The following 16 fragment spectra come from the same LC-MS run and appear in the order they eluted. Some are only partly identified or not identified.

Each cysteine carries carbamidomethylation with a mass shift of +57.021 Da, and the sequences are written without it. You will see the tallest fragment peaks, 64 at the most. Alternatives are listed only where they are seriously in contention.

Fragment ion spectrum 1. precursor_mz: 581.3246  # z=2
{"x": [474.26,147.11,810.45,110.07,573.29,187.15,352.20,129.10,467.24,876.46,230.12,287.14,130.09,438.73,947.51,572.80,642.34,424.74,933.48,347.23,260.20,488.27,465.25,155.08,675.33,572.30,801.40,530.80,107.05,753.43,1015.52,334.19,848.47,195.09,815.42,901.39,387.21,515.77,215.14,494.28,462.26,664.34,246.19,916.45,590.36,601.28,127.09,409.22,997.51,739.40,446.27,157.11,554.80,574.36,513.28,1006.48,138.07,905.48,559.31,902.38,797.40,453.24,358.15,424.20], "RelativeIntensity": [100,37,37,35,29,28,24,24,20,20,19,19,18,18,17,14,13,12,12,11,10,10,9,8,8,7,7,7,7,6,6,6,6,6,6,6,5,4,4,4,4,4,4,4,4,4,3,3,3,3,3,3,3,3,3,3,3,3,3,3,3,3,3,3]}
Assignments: 147.11: y1 +K | 246.19: y2 +V | 347.23: y3 +T | 462.26: y4 +D | 590.36: y5 +K | 753.43: y6 +Y | 810.45: y7 +G | 947.51: y8 +H | 474.26: y8^2+ | 530.80: y9^2+ +L | 215.14: b2 +TL | 352.20: b3 +H | 409.22: b4 +G | 815.42: b7 +YKD | 129.10: y1-H2O | 130.09: y1-NH3 | 465.25: y8-H2O^2+ | 334.19: b3-H2O | 797.40: b7-H2O | 187.15: a2 | 195.09: int. HG | 110.07: H immonium
Proposed sequence: TLHGYKDTVK (confidence 99%)
Precursor mass error: +13.5 ppm
Matched intensity: 55%
Cleavages seen: 9 of 9
Protein: YtxH domain-containing protein (RAK27_12110, A0AAW9JV24)
Order not fixed by the main ion series: none

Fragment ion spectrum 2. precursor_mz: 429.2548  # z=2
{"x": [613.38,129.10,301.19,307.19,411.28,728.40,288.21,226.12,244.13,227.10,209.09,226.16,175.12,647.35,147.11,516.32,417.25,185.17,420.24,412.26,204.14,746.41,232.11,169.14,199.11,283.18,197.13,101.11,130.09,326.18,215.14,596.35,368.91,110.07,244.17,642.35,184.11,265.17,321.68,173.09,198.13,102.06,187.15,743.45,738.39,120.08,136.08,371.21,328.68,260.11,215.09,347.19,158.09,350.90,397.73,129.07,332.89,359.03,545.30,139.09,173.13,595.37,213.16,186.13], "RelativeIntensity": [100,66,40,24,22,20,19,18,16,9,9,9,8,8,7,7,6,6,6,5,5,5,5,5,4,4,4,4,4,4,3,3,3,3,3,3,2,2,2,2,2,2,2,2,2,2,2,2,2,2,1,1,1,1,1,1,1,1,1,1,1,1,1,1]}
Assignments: 175.12: y1 +R | 288.21: y2 +L | 417.25: y3 +E | 516.32: y4 +V | 613.38: y5 +P | 307.19: y5^2+ | 728.40: y6 +D | 244.13: b2 +KD | 158.09: y1-NH3 | 596.35: y5-NH3 | 226.12: b2-H2O | 227.10: b2-NH3 | 101.11: a1 | 420.24: precursor-NH3^2+ | 169.14: int. PV-CO | 197.13: int. PV | 326.18: int. PVE | 102.06: E immonium
Proposed sequence: KDPVELR isolated at M+1 (confidence 99%)
Matched intensity: 50%
Cleavages seen: 6 of 6
Protein: Quaternary amine transport ATP-binding protein (RAK27_17090, A0AAW9JUZ1)
Order not fixed by the main ion series: none

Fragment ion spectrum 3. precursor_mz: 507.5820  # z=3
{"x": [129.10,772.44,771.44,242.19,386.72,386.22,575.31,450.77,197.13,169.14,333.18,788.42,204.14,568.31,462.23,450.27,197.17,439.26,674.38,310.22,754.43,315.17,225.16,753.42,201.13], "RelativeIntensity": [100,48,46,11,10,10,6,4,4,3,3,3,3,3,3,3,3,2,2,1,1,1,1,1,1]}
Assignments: 788.42: y7 | 201.13: a2
Proposed sequence: IDGTDTEPMDAAKR isolated at M+1 (confidence 45%) or something else (confidence 55%)

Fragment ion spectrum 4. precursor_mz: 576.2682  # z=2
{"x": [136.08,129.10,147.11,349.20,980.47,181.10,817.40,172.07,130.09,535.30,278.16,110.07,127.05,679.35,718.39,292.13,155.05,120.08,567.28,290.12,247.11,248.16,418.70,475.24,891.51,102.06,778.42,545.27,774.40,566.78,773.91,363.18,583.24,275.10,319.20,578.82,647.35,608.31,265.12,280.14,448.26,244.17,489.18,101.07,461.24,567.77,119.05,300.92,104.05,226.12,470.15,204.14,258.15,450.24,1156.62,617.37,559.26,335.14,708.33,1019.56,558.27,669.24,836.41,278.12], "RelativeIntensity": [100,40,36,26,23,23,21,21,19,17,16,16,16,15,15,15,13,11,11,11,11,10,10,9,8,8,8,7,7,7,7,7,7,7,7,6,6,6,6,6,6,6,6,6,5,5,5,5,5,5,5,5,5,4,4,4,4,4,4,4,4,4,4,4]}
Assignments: 147.11: y1 +K | 278.16: y2 +M | 349.20: y3 +A | 448.26: y4 +V | 535.30: y5 +S | 817.40: y8 +N[-17.0265]GQ | 980.47: y9 +Y | 172.07: b2 +GN | 335.14: b3 +Y | 489.18: b5 +N[-17.0265]G | 129.10: y1-H2O | 130.09: y1-NH3 | 155.05: b2-NH3 | 258.15: int. SVA | 101.07: Q immonium | 104.05: M immonium | 136.08: Y immonium
Proposed sequence: GNYN[-17.0265]GQSVAMK (confidence 50%) or GNYNGQ[-17.0265]SVAMK (confidence 25%) or something else (confidence 25%)

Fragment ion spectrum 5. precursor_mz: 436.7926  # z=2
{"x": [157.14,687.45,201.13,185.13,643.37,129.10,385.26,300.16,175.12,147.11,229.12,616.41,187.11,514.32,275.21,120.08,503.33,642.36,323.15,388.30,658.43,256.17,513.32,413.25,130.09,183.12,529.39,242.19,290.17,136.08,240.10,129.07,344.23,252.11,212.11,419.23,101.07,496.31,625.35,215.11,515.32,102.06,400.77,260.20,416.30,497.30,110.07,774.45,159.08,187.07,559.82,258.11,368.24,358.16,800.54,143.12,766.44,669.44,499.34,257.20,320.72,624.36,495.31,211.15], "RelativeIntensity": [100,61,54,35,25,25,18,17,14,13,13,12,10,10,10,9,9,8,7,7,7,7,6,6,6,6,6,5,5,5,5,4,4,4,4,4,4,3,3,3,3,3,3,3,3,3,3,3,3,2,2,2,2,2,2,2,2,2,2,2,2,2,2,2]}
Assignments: 147.11: y1 +K | 275.21: y2 +K | 388.30: y3 +L | 503.33: y4 +D | 616.41: y5 +L | 687.45: y6 +A | 344.23: y6^2+ | 800.54: y7 +I | 400.77: y7^2+ | 185.13: b2 +AI | 256.17: b3 +A | 129.10: y1-H2O | 130.09: y1-NH3 | 257.20: y2-H2O | 669.44: y6-H2O | 157.14: a2 | 201.13: int. LD-CO | 229.12: int. LD | 242.19: int. LK | 300.16: int. ALD | 413.25: int. IALD
Proposed sequence: AIALDLKK isolated at M+1 (confidence 99%)
Matched intensity: 64%
Cleavages seen: 7 of 7
Protein: Beta-lactamase (bla, A0AAW9K0Q3)
Order not fixed by the main ion series: none

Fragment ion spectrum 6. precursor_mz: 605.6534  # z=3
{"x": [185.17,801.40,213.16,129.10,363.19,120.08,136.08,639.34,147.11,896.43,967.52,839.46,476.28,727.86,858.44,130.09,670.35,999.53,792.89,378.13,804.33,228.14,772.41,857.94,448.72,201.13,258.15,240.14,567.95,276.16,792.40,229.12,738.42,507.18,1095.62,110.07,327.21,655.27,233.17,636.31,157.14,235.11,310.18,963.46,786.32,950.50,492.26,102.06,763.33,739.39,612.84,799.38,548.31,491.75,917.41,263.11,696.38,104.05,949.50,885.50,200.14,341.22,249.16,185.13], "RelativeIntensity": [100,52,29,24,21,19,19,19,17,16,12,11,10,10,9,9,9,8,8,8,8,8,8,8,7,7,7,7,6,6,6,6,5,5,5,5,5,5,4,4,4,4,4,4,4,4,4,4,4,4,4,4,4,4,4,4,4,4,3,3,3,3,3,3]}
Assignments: 147.11: y1 +K | 276.16: y2 +E | 363.19: y3 +S | 476.28: y4 +L | 639.34: y5 +Y | 738.42: y6 +V | 839.46: y7 +T | 967.52: y8 +Q | 1095.62: y9 +K | 548.31: y9^2+ | 612.84: y10^2+ +E | 670.35: y11^2+ +D | 727.86: y12^2+ +D | 801.40: y13^2+ +F | 857.94: y14^2+ +I | 213.16: b2 +VI | 129.10: y1-H2O | 130.09: y1-NH3 | 258.15: y2-H2O | 950.50: y8-NH3 | 792.40: y13-H2O^2+ | 792.89: y13-NH3^2+ | 185.17: a2 | 201.13: int. TV | 235.11: int. FD-CO | 263.11: int. FD | 378.13: int. FDD | 507.18: int. FDDE | 102.06: E immonium | 120.08: F immonium | 136.08: Y immonium | 858.44: y14^2+ isotope
Proposed sequence: VIFDDEKQTVYLSEK isolated at M+1 (confidence 99%)
Matched intensity: 74%
Cleavages seen: 14 of 14
Protein: FAD:protein FMN transferase (RAK27_12655, A0AAW9K188)
Order not fixed by the main ion series: none

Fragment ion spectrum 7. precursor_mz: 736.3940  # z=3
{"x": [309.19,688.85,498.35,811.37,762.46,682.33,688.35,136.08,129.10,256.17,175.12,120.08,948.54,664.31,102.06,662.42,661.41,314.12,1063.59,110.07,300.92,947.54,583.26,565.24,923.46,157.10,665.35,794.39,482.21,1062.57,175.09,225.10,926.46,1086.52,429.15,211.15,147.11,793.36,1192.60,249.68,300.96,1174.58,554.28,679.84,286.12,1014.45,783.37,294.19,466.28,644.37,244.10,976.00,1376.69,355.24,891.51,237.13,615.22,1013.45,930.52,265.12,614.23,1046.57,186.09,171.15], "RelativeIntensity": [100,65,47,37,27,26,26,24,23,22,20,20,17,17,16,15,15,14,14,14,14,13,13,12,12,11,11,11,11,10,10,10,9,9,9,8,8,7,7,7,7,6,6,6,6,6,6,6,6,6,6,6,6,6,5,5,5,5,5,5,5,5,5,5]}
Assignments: 147.11: y1 +K | 294.19: y2 +F | 466.28: y4 +TA | 794.39: y7 +EAQ | 923.46: y8 +E | 1086.52: y9 +Y | 926.46: y17^2+ | 976.00: y18^2+ +V | 157.10: b2 +GV | 256.17: b3 +V | 355.24: b4 +V | 948.54: b10 | 930.52: b10-H2O | 129.10: a2 | 102.06: E immonium | 110.07: H immonium | 120.08: F immonium | 136.08: Y immonium
Proposed sequence: GVVVAIAHSNATYEEAQTAFK isolated at M+1 (confidence 90%)
Matched intensity: 25%
Cleavages seen: 10 of 20
Protein: N-acetylglucosamine-6-phosphate deacetylase (nagA, A0AAW9JMH8)
Order not fixed by the main ion series: G1-V2, A5-N10, A11-T12, E15-Q17, T18-A19

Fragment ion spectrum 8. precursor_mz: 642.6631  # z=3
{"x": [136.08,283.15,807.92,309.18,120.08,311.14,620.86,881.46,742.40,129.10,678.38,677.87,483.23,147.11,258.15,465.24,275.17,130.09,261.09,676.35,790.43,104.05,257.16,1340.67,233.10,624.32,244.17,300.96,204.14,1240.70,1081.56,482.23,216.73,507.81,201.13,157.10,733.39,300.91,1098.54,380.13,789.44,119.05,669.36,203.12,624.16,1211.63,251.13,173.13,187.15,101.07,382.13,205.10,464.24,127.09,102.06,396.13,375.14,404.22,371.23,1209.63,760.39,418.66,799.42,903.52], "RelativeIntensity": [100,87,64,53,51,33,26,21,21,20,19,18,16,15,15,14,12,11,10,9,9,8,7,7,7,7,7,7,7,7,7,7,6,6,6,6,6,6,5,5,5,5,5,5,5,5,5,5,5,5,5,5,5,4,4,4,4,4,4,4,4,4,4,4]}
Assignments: 147.11: y1 +K | 275.17: y2 +Q | 404.22: y3 +E | 507.81: y8^2+ | 1240.70: y10 +PE | 620.86: y10^2+ | 677.87: y11^2+ +N | 742.40: y12^2+ +E | 807.92: y13^2+ +M | 881.46: y14^2+ +F | 311.14: b2 +YF | 129.10: y1-H2O | 130.09: y1-NH3 | 257.16: y2-H2O | 258.15: y2-NH3 | 669.36: y11-NH3^2+ | 733.39: y12-H2O^2+ | 799.42: y13-NH3^2+ | 283.15: a2 | 233.10: int. ME-CO | 261.09: int. ME | 375.14: int. MEN | 101.07: Q immonium | 102.06: E immonium | 104.05: M immonium | 120.08: F immonium | 136.08: Y immonium | 678.38: y11^2+ isotope
Proposed sequence: YFMENPELRVEIEQK isolated at M+1 (confidence 99%)
Matched intensity: 69%
Cleavages seen: 9 of 14
Protein: Protein RecA (recA, A0AAW9K4X1)
Order not fixed by the main ion series: P6-E7, L8-I12

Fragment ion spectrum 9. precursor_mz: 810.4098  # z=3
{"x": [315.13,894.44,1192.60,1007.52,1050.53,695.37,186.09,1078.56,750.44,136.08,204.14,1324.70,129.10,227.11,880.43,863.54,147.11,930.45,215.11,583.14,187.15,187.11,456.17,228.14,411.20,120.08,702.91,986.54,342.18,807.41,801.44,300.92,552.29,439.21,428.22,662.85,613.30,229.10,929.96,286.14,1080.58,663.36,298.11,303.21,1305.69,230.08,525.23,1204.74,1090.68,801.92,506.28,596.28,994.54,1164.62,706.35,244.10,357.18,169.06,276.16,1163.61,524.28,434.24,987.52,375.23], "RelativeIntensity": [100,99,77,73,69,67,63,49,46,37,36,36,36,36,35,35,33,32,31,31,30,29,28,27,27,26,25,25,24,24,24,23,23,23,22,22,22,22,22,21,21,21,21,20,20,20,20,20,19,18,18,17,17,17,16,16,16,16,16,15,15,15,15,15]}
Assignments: 147.11: y1 +K | 204.14: y2 +G | 303.21: y3 +V | 750.44: y7 | 1080.58: y10 +GCL | 1324.70: y12 +PF | 662.85: y12^2+ | 129.10: y1-H2O | 187.11: y2-NH3 | 120.08: F immonium
Proposed sequence: SGVNNIVCMQPFGCLPNHVVGK isolated at M+2 (confidence 85%) or something else (confidence 15%)
Matched intensity: 16%
Cleavages seen: 6 of 21
Order not fixed by the main ion series: S1-Q10, P11-F12, G13-L15, P16-V19

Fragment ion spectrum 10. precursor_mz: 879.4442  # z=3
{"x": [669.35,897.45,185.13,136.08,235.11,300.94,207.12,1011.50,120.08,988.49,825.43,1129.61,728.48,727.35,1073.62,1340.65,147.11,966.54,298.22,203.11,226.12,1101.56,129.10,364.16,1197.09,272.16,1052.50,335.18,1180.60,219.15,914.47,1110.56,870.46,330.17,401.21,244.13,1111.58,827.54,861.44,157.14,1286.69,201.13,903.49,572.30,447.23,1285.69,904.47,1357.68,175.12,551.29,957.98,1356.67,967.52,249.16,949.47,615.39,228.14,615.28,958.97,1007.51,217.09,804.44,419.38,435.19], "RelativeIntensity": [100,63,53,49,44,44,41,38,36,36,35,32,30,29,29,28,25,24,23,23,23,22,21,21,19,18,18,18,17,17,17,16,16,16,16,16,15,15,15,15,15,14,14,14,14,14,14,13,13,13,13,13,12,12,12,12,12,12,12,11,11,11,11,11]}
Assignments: 175.12: y1 +R | 572.30: y4 +PHY | 669.35: y5 +P | 335.18: y5^2+ | 897.45: y7 +PM | 1011.50: y8 +N | 1110.56: y9 +V | 1340.65: y11 +TE | 957.98: y17^2+ | 1007.51: y18^2+ +V | 244.13: b3 +GSV | 949.47: y17-NH3^2+ | 226.12: b3-H2O | 272.16: int. VAT | 330.17: int. TEV | 401.21: int. GITE | 120.08: F immonium | 136.08: Y immonium
Proposed sequence: GSVGSSFVATMTGITEVNPMPPHYR isolated at M+1 (confidence 90%)
Matched intensity: 35%
Cleavages seen: 10 of 24
Order not fixed by the main ion series: G1-V3, G4-F7, A9-I14, T15-E16, P19-M20, P22-Y24

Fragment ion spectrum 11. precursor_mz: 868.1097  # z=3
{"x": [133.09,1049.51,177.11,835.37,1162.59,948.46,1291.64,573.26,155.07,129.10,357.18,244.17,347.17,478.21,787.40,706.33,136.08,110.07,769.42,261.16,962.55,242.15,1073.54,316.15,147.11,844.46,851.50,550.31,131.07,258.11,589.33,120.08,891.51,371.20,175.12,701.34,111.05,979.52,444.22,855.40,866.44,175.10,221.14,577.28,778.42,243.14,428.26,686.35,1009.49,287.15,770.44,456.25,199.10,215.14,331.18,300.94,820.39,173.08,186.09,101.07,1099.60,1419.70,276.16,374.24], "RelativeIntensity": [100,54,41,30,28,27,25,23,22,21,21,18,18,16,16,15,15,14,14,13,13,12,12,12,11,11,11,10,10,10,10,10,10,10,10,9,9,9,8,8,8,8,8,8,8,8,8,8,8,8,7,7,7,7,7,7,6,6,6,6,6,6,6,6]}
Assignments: 147.11: y1 +K | 261.16: y2 +N | 374.24: y3 +L | 778.42: y7 | 891.51: y8 +L | 962.55: y9 +A | 1099.60: y10 +H | 550.31: y10^2+ | 243.14: b2 +LE | 357.18: b3 +N | 456.25: b4 +V | 855.40: b14^2+ | 129.10: y1-H2O | 215.14: a2 | 428.26: a4 | 110.07: H immonium | 120.08: F immonium | 136.08: Y immonium
Proposed sequence: LENVKEAEDYYFHALSVSMLNK isolated at M+2 (confidence 90%)
Matched intensity: 22%
Cleavages seen: 10 of 21
Protein: Helix-turn-helix transcriptional regulator (RAK27_03760, A0AAW9JW89)
Order not fixed by the main ion series: L1-E2, K5-F12, S16-M19

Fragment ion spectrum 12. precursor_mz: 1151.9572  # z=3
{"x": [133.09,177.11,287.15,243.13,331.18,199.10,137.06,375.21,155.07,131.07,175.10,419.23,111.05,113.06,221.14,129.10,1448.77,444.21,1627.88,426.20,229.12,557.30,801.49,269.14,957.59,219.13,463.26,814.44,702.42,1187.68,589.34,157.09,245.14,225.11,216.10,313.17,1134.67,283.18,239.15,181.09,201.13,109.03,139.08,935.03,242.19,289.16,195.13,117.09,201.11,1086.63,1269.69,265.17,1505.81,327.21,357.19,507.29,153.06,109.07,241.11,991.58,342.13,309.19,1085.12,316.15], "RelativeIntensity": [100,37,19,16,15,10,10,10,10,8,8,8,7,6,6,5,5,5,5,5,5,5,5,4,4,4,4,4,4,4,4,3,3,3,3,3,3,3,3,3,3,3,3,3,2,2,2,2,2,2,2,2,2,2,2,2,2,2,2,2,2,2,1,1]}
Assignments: 589.34: y5 | 702.42: y6 +I | 801.49: y7 +V | 957.59: y9 +GV | 1086.63: y10 +E | 1187.68: y11 +T | 1627.88: y15 | 814.44: y15^2+ | 935.03: y17^2+ +KL | 991.58: y18^2+ +L | 229.12: b2 +DL | 316.15: b3 +S | 444.21: b4 +Q | 557.30: b5 +I | 129.10: y1-H2O | 426.20: b4-H2O | 201.13: a2
Proposed sequence: DLSQISEQQQQSVLKLPEDVTEGVVITNVQK isolated at M+1 (confidence 80%) or something else (confidence 20%)

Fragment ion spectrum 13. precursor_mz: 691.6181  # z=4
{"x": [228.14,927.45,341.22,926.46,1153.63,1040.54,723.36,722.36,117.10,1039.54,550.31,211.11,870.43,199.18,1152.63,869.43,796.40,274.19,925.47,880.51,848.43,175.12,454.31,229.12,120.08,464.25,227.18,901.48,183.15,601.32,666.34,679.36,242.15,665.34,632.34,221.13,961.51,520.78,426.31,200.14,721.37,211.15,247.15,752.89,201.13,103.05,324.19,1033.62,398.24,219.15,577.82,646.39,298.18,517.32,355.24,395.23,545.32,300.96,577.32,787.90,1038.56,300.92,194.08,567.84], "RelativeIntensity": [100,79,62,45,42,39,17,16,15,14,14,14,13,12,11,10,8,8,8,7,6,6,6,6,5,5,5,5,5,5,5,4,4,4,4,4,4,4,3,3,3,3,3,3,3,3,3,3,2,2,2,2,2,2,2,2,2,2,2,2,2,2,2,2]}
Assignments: 175.12: y1 +R | 646.39: y6 | 880.51: y8 +PH | 679.36: y12^2+ | 752.89: y13^2+ +F | 796.40: y14^2+ +S | 901.48: y16^2+ +PL | 601.32: y16^3+ | 848.43: b7 | 961.51: b8 +L | 787.90: y14-NH3^2+ | 1040.54: b9-H2O | 520.78: b9-H2O^2+ | 1153.63: b10-H2O | 577.32: b10-H2O^2+ | 577.82: b10-NH3^2+ | 221.13: a2 | 298.18: int. PLS | 120.08: F immonium
Proposed sequence: TFDKLNELPLSFFDNTPHGTIISR isolated at M+1 (confidence 90%)
Matched intensity: 22%
Cleavages seen: 8 of 23
Protein: ABC transporter ATP-binding protein (RAK27_02760, A0AAW9JVR1)
Order not fixed by the main ion series: T1-E7, P9-L10, F13-T16, P17-H18, G19-S23

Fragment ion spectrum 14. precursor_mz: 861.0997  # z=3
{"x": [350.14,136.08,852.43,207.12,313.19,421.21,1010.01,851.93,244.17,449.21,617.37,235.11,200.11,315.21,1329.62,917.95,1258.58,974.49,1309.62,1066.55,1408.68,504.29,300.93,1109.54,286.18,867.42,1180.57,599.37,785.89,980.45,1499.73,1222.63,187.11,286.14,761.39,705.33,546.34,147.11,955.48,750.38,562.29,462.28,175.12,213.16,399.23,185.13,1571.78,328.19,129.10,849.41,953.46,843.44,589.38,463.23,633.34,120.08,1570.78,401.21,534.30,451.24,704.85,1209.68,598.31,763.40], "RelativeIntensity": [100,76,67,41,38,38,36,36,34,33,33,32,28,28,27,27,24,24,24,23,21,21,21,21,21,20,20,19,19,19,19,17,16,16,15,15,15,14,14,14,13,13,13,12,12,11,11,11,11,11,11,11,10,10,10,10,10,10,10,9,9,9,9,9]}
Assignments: 147.11: y1 +K | 705.33: y5 | 955.48: y7 +HL | 1258.58: y10 +SSE | 1329.62: y11 +A | 1499.73: y13 +GL | 1570.78: y14 +A | 785.89: y14^2+ | 867.42: y15^2+ +Y | 917.95: y16^2+ +T | 974.49: y17^2+ +L | 1010.01: y18^2+ +A | 1066.55: y19^2+ +I | 235.11: b2 +YA | 350.14: b3 +D | 449.21: b4 +V | 562.29: b5 +I | 129.10: y1-H2O | 207.12: a2 | 421.21: a4 | 534.30: a5 | 185.13: int. IA | 213.16: int. VI | 286.14: int. ADV | 286.18: int. ALT | 313.19: int. AGLA | 328.19: int. DVI | 399.23: int. ADVI | 136.08: Y immonium | 1571.78: y14 isotope
Proposed sequence: YADVIALTYAGLASSEHLNEWEK isolated at M+1 (confidence 99%)
Matched intensity: 55%
Cleavages seen: 14 of 22
Protein: TetR family transcriptional regulator (RAK27_02845, A0AAW9K5I6)
Order not fixed by the main ion series: Y1-A2, G11-L12, S14-E16, H17-L18, N19-E22

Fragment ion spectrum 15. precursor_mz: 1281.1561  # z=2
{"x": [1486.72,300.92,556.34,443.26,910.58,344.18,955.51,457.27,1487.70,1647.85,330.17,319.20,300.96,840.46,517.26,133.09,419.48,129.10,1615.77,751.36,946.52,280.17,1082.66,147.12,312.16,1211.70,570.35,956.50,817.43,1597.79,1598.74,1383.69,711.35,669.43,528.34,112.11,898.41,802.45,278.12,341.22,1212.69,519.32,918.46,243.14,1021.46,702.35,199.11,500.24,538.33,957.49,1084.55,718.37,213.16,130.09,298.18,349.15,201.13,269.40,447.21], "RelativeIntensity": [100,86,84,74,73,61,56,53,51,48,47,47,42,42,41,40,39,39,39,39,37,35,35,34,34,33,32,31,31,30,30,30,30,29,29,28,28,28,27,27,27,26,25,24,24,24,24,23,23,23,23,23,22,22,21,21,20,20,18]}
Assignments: 147.12: y1 +K | 751.36: y5 | 898.41: y6 +F | 1486.72: y11 | 1615.77: y12 +E | 201.13: b2 +VT | 330.17: b3 +E | 443.26: b4 +L | 556.34: b5 +L | 669.43: b6 +I | 129.10: y1-H2O | 130.09: y1-NH3 | 517.26: y3-H2O | 1598.74: y12-NH3 | 312.16: b3-H2O | 538.33: b5-H2O | 528.34: a5 | 280.17: int. PSL-H2O | 298.18: int. PSL | 341.22: int. LIN | 344.18: int. TEL | 457.27: int. TELL
Proposed sequence: VTELLINYEPSLQYFSEW[+15.9949]WK (confidence 20%) or VTELLINYEPSLQYFSEWW[+15.9949]K (confidence 20%) or something else (confidence 60%)

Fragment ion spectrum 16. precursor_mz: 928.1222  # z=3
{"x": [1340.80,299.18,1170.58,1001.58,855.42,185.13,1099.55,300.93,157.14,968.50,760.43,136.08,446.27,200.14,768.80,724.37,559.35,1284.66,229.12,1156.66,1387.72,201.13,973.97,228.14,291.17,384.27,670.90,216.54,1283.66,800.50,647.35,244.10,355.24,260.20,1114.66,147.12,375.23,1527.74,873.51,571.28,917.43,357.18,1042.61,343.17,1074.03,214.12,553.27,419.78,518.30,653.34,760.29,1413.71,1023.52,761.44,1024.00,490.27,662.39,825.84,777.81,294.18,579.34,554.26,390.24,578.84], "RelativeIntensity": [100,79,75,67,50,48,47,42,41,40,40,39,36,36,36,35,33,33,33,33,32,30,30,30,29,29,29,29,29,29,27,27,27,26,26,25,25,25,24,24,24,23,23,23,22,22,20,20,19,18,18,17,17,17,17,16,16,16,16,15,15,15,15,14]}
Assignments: 147.12: y1 +K | 291.17: y3 +SG | 390.24: y4 +V | 518.30: y5 +Q | 647.35: y6 +E | 760.43: y7 +I | 873.51: y8 +I | 1001.58: y10 +AG | 1114.66: y11 +L | 777.81: b13^2+ | 768.80: b13-H2O^2+ | 825.84: b14-NH3^2+ | 136.08: Y immonium
Proposed sequence: DSGQWHYSNDNYSLLAGIIEQVSGK isolated at M+1 (confidence 90%)
Matched intensity: 20%
Cleavages seen: 10 of 24
Protein: Serine hydrolase (RAK27_01975, A0AAW9JZ55)
Order not fixed by the main ion series: D1-S13, A16-G17, S23-G24

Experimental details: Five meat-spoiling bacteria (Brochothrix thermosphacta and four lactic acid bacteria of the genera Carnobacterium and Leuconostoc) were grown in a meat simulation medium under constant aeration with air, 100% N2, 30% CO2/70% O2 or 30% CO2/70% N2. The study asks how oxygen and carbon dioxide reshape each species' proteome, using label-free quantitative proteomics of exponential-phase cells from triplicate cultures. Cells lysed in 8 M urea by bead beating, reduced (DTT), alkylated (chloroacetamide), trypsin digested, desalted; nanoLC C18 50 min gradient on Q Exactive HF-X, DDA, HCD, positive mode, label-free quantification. Conditions of this sample: material: bacterial cells; medium: meat simulation medium; time: exponential growth phase. Protein cleavage by trypsin. The spectra come from Q Exactive HF-X, and fragmentation was by HCD.